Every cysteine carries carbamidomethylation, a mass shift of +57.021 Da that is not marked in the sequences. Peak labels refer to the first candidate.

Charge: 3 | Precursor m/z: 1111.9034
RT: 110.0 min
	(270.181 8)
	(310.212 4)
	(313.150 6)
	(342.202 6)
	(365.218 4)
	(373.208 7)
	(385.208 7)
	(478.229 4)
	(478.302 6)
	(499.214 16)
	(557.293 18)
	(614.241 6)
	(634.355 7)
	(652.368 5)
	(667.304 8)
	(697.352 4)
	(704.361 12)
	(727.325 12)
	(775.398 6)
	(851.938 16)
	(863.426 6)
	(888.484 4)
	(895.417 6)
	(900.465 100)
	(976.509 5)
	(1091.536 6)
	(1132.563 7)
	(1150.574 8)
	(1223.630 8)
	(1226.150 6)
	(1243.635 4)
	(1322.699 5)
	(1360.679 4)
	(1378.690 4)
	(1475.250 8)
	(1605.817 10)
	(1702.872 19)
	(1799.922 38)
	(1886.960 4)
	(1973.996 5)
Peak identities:
270.18  b2+
310.21  int PVL
313.15  int PNT
365.22  int PAPV
373.21  y3+
385.21  b3+
478.23  int PPPAD
478.30  int PAPVL
499.21  int PNTGE
557.29  y5+
697.35  b6+
704.36  y6+
775.40  y7+
851.94  y16++
888.48  y8+
900.47  y17++
1223.63  y11+
1226.15  y24++
1322.70  y12+
1475.25  y29++
1605.82  y15+
1702.87  y16+
1799.92  y17+
1886.96  y18+
1974.00  y19+
Possible sequences:
#1 (+43.01)-ILDPNTGEPAPVLSSPPPADVSTFLAFPSPEK: secure, 98%
Monoisotopic mass: 3332.6816 Da
Precursor error: +2.0 ppm
Backbone bonds with an ion: 16 of 31
Protein: Ran GTPase-activating protein 1 (RANGAP1, P46060)
Protein's organism: Homo sapiens
Measured neutral mass: 3332.688 Da

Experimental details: Material from Homo sapiens was analysed. Digestion: trypsin. Ion dissociation was performed by HCD.